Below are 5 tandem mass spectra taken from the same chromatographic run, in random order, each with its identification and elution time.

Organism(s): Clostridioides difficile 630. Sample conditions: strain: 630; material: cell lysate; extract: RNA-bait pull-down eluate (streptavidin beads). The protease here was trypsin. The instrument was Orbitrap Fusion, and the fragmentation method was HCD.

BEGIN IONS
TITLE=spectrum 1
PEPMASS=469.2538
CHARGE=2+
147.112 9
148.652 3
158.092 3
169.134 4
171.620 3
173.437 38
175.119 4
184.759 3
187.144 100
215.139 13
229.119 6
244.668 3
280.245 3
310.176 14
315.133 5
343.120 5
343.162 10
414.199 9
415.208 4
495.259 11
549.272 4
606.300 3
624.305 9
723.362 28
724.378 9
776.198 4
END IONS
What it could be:
1) TIVENAYK (prob. 99%)
Peak identities: 147.11 = y1, 310.18 = y2, 495.26 = y4, 624.31 = y5, 723.36 = y6, 215.14 = b2, 606.30 = y5-H2O, 187.14 = a2, 229.12 = internal VE, 315.13 = internal ENA, 343.16 = internal VEN, 414.20 = internal VENA
Retention time: 20.8 min

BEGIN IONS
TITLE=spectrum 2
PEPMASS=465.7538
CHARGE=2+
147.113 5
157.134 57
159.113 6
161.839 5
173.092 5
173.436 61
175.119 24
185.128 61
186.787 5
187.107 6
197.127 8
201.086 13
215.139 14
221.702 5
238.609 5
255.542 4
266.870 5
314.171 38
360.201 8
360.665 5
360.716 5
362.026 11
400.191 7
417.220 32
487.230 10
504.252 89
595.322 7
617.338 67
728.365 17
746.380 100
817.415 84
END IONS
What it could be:
1) IAELSGGQR (prob. 99%)
Peak identities: 175.12 = y1, 360.20 = y3, 417.22 = y4, 504.25 = y5, 617.34 = y6, 746.38 = y7, 817.42 = y8, 185.13 = b2, 314.17 = b3, 400.19 = y4-NH3, 487.23 = y5-NH3, 728.37 = y7-H2O, 157.13 = a2, 173.09 = internal AE-CO, 201.09 = internal AE
Retention time: 19.7 min

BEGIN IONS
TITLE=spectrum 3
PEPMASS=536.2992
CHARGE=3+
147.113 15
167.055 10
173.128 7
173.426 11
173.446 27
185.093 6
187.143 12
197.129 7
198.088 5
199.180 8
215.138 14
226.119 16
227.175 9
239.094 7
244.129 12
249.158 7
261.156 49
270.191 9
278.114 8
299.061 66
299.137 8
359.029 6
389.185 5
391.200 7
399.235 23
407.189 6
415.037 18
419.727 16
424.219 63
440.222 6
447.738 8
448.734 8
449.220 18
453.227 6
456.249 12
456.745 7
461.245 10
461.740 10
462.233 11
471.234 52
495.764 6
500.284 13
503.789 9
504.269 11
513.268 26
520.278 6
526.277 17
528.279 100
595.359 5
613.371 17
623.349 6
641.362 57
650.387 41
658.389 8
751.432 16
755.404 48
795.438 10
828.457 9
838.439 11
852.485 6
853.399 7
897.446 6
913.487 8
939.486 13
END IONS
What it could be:
1) RLEELNTTIIYNK (prob. 99%)
Peak identities: 147.11 = y1, 261.16 = y2, 424.22 = y3, 650.39 = y5, 751.43 = y6, 852.49 = y7, 270.19 = b2, 399.24 = b3, 528.28 = b4, 641.36 = b5, 755.40 = b6, 244.13 = y2-NH3, 407.19 = y3-NH3, 520.28 = y4-NH3, 623.35 = b5-H2O, 838.44 = b7-H2O, 419.73 = b7-H2O++, 939.49 = b8-H2O, 500.28 = a4, 613.37 = a5, 187.14 = internal TI-CO, 197.13 = internal TI-H2O, 199.18 = internal II-CO, 215.14 = internal TI, 227.18 = internal II, 278.11 = internal YN, 391.20 = internal IYN
Retention time: 26.5 min

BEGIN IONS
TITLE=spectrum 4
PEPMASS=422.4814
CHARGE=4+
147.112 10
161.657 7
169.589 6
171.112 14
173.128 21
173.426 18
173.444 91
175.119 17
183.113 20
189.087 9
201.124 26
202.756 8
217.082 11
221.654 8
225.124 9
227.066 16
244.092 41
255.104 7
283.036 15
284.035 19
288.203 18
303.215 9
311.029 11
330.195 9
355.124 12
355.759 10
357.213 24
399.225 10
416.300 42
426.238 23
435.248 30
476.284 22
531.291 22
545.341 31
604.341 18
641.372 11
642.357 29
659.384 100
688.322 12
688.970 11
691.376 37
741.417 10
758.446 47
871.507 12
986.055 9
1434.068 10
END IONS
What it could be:
1) IKDLSEDQVNELRK (prob. 99%)
Peak identities: 147.11 = y1, 303.22 = y2, 416.30 = y3, 545.34 = y4, 659.38 = y5, 330.20 = y5++, 758.45 = y6, 357.21 = b3, 641.37 = y5-H2O, 642.36 = y5-NH3, 435.25 = y7-NH3++
Retention time: 21.7 min

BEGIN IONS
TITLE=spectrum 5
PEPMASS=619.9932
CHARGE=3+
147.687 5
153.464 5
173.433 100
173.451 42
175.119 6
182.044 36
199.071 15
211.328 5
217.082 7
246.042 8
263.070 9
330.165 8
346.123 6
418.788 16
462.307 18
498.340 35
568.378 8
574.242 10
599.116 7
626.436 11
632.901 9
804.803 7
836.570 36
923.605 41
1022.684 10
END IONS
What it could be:
1) DM(ox)DESELVSPLKPIIR (prob. 99%)
Peak identities: 175.12 = y1, 498.34 = y4, 626.44 = y5, 836.57 = y7, 418.79 = y7++, 923.61 = y8, 462.31 = y8++, 1022.68 = y9, 568.38 = y10++, 632.90 = y11++, 263.07 = b2, 199.07 = b2-CH4SO, 217.08 = internal ES, 330.17 = internal SEL, 346.12 = internal ESE
Retention time: 30.6 min